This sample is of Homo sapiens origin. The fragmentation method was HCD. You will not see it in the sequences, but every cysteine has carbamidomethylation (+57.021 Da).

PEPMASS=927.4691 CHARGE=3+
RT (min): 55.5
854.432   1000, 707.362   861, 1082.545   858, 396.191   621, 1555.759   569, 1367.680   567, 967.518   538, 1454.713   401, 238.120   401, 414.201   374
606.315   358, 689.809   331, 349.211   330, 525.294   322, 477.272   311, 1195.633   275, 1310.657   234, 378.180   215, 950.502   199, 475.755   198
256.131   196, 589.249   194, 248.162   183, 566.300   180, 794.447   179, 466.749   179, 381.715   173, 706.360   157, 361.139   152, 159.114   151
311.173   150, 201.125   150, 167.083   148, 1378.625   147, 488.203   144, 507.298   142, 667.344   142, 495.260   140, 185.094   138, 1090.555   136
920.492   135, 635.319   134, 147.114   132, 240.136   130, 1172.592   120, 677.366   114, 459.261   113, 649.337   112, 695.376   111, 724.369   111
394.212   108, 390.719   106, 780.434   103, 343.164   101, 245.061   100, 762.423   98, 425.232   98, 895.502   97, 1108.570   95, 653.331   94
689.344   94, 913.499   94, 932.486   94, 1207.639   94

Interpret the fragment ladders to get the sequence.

The precursor ion (m/z 927.4691, charge 3+) has a neutral mass of 2779.385 Da.

y series read C-terminus first; origin at water plus a proton (19.018):
y1 147.114: +128.096 = K
y2 248.162: +101.048 = T
y3 349.211: +101.049 = T
y4 477.272: +128.061 = Q
y5 606.315: +129.043 = E
y6 707.362: +101.047 = T
y7 854.432: +147.070 = F
y8 967.518: +113.086 = L/I
y9 1082.545: +115.027 = D
y10 1195.633: +113.088 = L/I
y11 1310.657: +115.024 = D
y12 1367.680: +57.023 = G
y13 1454.713: +87.033 = S
y14 1555.759: +101.046 = T
Gap from the last y ion to MH+: 1224.63 = a gap that this step does not resolve

The b series goes from the N-terminus, and its starting value is a proton (1.007):
b ion 256.131: +255.124 = a gap that this step does not resolve
b ion 343.164: +87.033 = S
b ion 414.201: +71.037 = A
b ion 653.331: +239.130 = a gap that this step does not resolve
b ion 724.369: +71.038 = A

The complement of y 1555.759 lies 501.27 from b 724.369: a gap that this step does not resolve

Together the steps give [255.124]SA[239.130]A[501.27]TSGDLDLFTEQTTK, with each open stretch written as its mass. L = Leu or Ile.

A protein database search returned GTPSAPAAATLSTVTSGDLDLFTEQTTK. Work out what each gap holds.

- GTP: calculated 255.122, observed 255.124
- PAA: calculated 239.127, observed 239.130
- TLSTV: calculated 501.280, observed 501.27
Total: 2779.376 Da calculated, 2779.385 Da from the precursor.

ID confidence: very high
Fragment ions:
y7+	854.432
y6+	707.362
y9+	1082.545
b5-H2O+	396.191
y14+	1555.759
y12+	1367.680
y8+	967.518
y13+	1454.713
b3-H2O+	238.120
b5+	414.201
y5+	606.315
y3+	349.211
y4+	477.272
y10+	1195.633
y11+	1310.657
b3+	256.131
y2+	248.162
b9-H2O+	706.360
int. TSGD	361.139
int. APAA	311.173
int. LS	201.125
int. PS-H2O	167.083
int. PSAPAA	495.260
int. PS	185.094
b11-H2O+	920.492
b8-H2O+	635.319
y1+	147.114
int. APA	240.136
y4-H2O+	459.261
b9+	724.369
b4+	343.164
b13-H2O+	1108.570
b8+	653.331
b14-H2O+	1207.639